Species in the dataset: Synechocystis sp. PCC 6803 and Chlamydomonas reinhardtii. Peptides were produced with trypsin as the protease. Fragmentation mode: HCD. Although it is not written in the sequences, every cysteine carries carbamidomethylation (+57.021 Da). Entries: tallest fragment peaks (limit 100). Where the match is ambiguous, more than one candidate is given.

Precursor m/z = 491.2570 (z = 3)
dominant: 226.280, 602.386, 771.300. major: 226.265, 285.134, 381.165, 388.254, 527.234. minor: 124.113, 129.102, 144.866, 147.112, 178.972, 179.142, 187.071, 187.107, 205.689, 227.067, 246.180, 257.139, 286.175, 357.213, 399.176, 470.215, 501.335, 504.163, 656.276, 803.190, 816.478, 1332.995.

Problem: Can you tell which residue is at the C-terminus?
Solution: K (lysine).

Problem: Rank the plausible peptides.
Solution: HFNAGEDVTLAAVK
Confidence: 0.99
Other contenders: none found

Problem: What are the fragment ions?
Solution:
y1-H2O: 129.10
y1: 147.11
internal GE: 187.07
y2: 246.18
a2: 257.14
b2: 285.13
internal TLA: 286.18
internal TLAA: 357.21
b3-H2O: 381.17
y4: 388.25
b3: 399.18
b4: 470.22
y5: 501.34
b5: 527.23
y6: 602.39
b6: 656.28
b7: 771.30
y8: 816.48

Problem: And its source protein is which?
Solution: Large ribosomal subunit protein uL15/eL18 domain-containing protein (CHLRE_14g612450v5, A0A2K3CXF2, Chlamydomonas reinhardtii), residues 120 to 133.